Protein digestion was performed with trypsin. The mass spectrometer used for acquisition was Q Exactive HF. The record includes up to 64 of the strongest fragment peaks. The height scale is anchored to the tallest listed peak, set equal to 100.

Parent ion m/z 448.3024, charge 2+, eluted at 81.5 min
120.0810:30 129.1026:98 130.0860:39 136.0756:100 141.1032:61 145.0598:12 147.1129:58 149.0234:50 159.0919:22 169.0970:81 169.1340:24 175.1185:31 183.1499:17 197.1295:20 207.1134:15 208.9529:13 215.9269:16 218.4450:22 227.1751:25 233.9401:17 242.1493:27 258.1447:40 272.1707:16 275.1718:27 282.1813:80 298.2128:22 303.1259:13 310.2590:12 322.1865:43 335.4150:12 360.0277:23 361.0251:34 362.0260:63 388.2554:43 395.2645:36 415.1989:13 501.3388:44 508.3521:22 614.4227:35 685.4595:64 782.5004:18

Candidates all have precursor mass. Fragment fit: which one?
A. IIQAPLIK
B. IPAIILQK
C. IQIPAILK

B
b and y ions that find a matching peak: 3 for A, 9 for B and 3 for C.

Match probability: 99%
Peak assignments:
147.11 y1 +K
275.17 y2 +Q
388.26 y3 +L
501.34 y4 +I
614.42 y5 +I
685.46 y6 +A
282.18 b3 +IPA
395.26 b4 +I
508.35 b5 +I
129.10 y1-H2O
130.09 y1-NH3
258.14 y2-NH3
183.15 a2
298.21 internal AII